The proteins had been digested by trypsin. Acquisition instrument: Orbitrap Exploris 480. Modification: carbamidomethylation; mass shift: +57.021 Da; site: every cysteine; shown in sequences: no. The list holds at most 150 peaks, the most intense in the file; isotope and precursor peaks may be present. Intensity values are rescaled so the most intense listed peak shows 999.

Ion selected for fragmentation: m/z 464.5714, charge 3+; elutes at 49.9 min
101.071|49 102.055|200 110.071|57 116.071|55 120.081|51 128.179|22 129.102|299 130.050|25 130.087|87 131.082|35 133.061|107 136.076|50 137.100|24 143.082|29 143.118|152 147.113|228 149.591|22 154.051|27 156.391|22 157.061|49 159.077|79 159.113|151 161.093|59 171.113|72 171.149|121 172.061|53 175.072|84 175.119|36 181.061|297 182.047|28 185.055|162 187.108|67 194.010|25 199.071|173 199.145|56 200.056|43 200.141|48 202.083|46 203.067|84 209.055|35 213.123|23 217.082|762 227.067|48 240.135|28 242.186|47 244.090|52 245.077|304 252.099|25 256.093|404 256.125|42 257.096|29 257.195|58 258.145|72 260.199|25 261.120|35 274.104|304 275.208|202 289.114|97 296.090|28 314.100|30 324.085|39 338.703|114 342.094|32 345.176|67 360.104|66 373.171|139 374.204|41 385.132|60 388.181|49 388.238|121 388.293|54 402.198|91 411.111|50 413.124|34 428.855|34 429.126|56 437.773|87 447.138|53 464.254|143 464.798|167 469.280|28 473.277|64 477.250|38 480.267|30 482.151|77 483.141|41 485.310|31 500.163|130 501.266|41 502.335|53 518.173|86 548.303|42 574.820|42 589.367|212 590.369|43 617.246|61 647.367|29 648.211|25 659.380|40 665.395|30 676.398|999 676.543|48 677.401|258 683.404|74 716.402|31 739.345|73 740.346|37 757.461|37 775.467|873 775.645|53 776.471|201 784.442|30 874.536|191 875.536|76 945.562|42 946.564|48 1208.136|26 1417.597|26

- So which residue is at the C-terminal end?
  Lysine (K)

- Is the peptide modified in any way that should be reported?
  Yes, namely deamidation on Q2.

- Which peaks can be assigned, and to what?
  147.113: y1
275.208: y2
388.293: y3
502.335: y4
589.367: y5
676.398: y6
338.703: y6++
775.467: y7
388.238: y7++
874.536: y8
437.773: y8++
245.077: b2
360.104: b3
447.138: b4
518.173: b5
617.246: b6
129.102: y1-H2O
130.087: y1-NH3
485.310: y4-NH3
757.461: y7-H2O
227.067: b2-H2O
342.094: b3-H2O
429.126: b4-H2O
500.163: b5-H2O
217.082: a2
131.082: internal-SA-CO
143.118: internal-AV-CO
157.061: internal-SS-H2O
159.077: internal-SA
159.113: internal-VS-CO
171.113: internal-AV
171.149: internal-VV-CO
175.072: internal-SS
185.055: internal-DS-H2O
187.108: internal-VS
199.145: internal-VV
202.083: internal-SN
203.067: internal-DS
240.135: internal-SAV-H2O
242.186: internal-IK
256.093: internal-DSA-H2O
258.145: internal-SAV
274.104: internal-DSA
289.114: internal-SSN
373.171: internal-DSAV
388.181: internal-VSSN
402.198: internal-SSNI
257.096: internal-DSA-H2O M+1
590.369: y5 M+1
677.401: y6 M+1
776.471: y7 M+1
875.536: y8 M+1

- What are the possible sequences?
  1. DQ[+0.9840]DSAVVSSNIKK - 95%

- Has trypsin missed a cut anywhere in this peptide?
  The sequence shows 1: after K12.

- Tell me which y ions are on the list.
  y1, y2, y3, y4, y5, y6, y7 and y8.

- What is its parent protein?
  Cytochrome b-c1 complex subunit 2, mitochondrial (QCR2, P07257), residues 291 to 303.